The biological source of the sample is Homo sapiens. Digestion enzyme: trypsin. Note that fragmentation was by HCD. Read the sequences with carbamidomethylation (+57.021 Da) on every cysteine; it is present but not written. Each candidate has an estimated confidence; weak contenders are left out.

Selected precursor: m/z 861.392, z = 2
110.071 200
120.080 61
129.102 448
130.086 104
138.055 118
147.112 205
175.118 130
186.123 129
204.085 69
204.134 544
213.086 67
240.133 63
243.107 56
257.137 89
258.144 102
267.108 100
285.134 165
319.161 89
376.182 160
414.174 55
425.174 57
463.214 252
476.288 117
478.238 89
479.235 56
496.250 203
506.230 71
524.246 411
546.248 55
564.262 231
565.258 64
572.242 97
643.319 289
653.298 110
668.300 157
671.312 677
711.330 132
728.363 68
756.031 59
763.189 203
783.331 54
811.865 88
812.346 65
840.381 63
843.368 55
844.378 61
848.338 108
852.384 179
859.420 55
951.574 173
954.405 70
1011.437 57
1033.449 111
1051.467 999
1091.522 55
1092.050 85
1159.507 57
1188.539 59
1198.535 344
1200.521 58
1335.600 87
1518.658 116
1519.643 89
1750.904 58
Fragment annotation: 110.071 = H immonium, 120.080 = F immonium, 129.102 = a2, 130.086 = y1-NH3, 147.112 = y1, 186.123 = y2-H2O, 204.134 = y2, 240.133 = b3-H2O, 257.137 = int HF-CO, 258.144 = b3, 267.108 = int EH, 285.134 = int HF, 319.161 = y3, 376.182 = y4, 414.174 = int EHF, 425.174 = int GTEH, 463.214 = y5, 496.250 = a5, 506.230 = b9++, 524.246 = b5, 546.248 = y6-H2O, 564.262 = y6, 643.319 = a6, 653.298 = b6-H2O, 668.300 = y12++, 671.312 = b6, 711.330 = y7, 811.865 = y15++, 840.381 = y8, 852.384 = precursor-H2O++, 954.405 = y9, 1033.449 = y10-H2O, 1051.467 = y10, 1198.535 = y11, 1335.600 = y12, 1518.658 = b14
Ranking:
1) VGTEHFPNEFTSGDGK, 99%
Mods: none; Elemental formula: C75H108N20O27; Organism: Homo sapiens